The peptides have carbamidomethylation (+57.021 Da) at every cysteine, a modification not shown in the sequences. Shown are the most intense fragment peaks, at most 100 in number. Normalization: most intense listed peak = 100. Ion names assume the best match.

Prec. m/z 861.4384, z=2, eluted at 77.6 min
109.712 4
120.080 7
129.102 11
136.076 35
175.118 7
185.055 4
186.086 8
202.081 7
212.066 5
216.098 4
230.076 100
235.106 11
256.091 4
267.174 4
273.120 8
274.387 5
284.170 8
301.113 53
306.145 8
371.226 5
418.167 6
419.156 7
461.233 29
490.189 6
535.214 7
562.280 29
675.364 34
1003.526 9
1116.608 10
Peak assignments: 461.233 [y5], 562.280 [y6 +T], 675.364 [y7 +L], 1003.526 [y10 +QSI], 1116.608 [y11 +L], 230.076 [b2 +DN], 301.113 [b3 +A], 535.214 [b5 +YA], 129.102 [y1-H2O], 212.066 [b2-H2O], 202.081 [a2], 273.120 [a3], 186.086 [int NA], 216.098 [int QS], 235.106 [int AY], 306.145 [int AYA], 136.076 [Imm-Y]
Candidate sequences: {"DNAYAALQSILTGGAEK": "firm, 99%"}
Molecular formula: C74H120N20O27; Bond coverage: 8 of 16; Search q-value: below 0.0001; Protein match: Selenide, water dikinase (selD, A0AA87NV01); Order not shown by the fragments: D1-N2, Y4-A5, Q8-I10, G13-K17

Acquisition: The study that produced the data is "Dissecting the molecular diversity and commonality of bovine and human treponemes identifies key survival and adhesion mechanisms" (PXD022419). Recorded for this sample: material: cell pellet. Protein cleavage by trypsin. MS used: Q Exactive.